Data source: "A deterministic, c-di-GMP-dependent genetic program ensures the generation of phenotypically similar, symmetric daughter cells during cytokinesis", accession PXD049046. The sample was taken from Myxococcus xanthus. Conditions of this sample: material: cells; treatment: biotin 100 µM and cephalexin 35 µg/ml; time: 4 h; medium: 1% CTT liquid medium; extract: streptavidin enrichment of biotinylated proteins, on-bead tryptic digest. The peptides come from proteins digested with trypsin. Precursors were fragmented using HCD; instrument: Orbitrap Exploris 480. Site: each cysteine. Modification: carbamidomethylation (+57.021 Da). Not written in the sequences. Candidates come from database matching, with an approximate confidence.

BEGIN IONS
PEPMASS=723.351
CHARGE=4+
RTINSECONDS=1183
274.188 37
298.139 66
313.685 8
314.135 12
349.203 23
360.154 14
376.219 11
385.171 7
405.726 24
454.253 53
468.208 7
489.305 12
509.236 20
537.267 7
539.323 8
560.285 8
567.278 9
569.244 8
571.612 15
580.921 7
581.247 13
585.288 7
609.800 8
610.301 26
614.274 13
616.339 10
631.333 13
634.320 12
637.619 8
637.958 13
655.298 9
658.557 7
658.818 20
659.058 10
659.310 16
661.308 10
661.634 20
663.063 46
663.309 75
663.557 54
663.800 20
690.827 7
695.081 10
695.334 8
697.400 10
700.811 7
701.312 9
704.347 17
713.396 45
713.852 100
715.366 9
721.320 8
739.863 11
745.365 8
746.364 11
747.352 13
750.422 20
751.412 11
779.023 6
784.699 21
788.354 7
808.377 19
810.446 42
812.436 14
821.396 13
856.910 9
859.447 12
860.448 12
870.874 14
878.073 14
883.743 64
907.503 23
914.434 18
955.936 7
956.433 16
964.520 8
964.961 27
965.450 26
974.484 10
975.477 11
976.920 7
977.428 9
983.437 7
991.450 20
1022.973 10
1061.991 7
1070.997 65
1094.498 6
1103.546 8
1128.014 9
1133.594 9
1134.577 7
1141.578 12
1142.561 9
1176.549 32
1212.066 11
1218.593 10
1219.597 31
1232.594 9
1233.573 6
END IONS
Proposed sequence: LKPEAPNPDTDAYAHESELDAHLQTK [99%]
Chemical formula: C125H192N34O45; Share of listed intensity explained: 49%; Bond coverage: 19 of 25; Taxon: Myxococcus xanthus; Measured neutral mass: 2889.375 Da; Cleavage: one end was not made by the enzyme; Order not fixed by the main ion series: P3-E4, P8-D9, H15-E16, S17-E18, Q24-K26
Peak identities:
298.14: int(PEA)
313.69: y5++
314.14: int(PDT)
349.20: y6++
376.22: y3+
454.25: y8-H2O++
489.31: y4+
509.24: int(PEAPN)
539.32: b5+
571.61: y15+++
663.06: y24++++
663.31: y24++++ isotope
663.56: y24++++ 2nd isotope
695.08: y25++++
695.33: y12-H2O++
697.40: y6+
704.35: y12++
739.86: y13++
750.42: b7+
784.70: y21+++
808.38: y22+++
812.44: y7+
821.40: y14++
856.91: y15++
883.74: y24+++
907.50: y8-H2O+
914.43: y16++
955.94: y17-H2O++
956.43: y17-NH3++
964.96: y17++
983.44: b18++
1061.99: y19-H2O++
1071.00: y19++
1128.01: y20++
1141.58: y10+
1176.55: y21++
1212.07: y22++
1232.59: b12-NH3+